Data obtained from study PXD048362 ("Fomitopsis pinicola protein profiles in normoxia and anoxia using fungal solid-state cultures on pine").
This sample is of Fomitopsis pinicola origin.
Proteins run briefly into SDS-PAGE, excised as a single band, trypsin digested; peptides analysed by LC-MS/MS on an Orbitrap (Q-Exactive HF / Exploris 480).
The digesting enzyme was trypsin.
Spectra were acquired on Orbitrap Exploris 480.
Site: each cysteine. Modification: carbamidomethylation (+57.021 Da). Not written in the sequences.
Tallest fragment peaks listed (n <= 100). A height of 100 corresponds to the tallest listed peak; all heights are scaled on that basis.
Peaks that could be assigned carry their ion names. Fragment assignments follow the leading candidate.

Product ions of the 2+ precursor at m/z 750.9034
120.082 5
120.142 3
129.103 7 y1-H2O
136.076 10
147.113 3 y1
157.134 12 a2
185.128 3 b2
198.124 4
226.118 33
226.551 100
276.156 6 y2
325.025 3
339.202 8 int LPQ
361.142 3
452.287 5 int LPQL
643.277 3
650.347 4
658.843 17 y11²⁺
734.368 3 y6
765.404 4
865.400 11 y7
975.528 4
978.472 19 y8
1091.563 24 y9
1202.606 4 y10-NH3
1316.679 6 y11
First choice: ALPQLLMTDEIEK, probability 0.99
Chemical formula: C66H113N15O22S
Calculated mass: 1499.7905 Da
Precursor error: +1.1 ppm
Explained intensity: 42%
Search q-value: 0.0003
Observed mass: 1499.792 Da
Stretches of unproven order: A1-L2, P3-Q4, T8-I11